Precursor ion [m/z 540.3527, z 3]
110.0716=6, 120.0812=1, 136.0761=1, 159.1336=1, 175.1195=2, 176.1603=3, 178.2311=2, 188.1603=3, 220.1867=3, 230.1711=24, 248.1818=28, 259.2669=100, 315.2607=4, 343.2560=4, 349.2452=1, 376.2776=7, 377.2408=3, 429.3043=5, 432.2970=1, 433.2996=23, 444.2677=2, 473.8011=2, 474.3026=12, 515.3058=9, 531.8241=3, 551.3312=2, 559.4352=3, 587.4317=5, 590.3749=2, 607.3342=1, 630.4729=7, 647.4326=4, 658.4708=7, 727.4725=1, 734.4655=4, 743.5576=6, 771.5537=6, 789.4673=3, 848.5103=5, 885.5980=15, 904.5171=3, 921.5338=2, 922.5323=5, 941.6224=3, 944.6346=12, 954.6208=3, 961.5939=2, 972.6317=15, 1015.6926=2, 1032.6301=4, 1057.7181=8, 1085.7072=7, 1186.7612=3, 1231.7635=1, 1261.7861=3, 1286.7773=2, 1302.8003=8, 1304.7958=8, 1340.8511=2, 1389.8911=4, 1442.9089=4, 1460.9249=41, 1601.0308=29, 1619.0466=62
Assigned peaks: {"376.28": "y1", "433.30": "y2", "647.43": "y4", "734.47": "y5", "848.51": "y6", "961.59": "y7", "1032.63": "y8", "587.43": "b1", "658.47": "b2", "771.55": "b3", "885.60": "b4", "972.63": "b5", "1085.71": "b6", "1186.76": "b7", "954.62": "b5-H2O", "559.44": "a1", "630.47": "a2", "743.56": "a3", "944.63": "a5", "1057.72": "a6", "1619.05": "p", "230.17": "intact tag"}
Rank 1: [+229.1629]-K[+229.1629]ALNSLTGK[+229.1629], near certain
Modified residues: a TMT 6/10/11-plex tag on the N-terminus, a TMT 6/10/11-plex tag on K1 and a TMT 6/10/11-plex tag on K9 | Chemical formula: C64[13C]12H134N15[15N]3O19 | Theoretical neutral mass: 1618.0386 Da | Explained intensity: 42% | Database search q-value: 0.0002 | Organism: Bacillus subtilis | Neutral mass: 1618.036 Da | Order taken from the database: none

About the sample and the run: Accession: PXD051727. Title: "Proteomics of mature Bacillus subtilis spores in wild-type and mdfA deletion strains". This one is from Bacillus subtilis PY79. Experimental condition: strain: PY79; material: mature spores; extract: high pH reversed-phase peptide fraction; fraction: 8. Digestion was done with trypsin. Spectrometer: Orbitrap Fusion.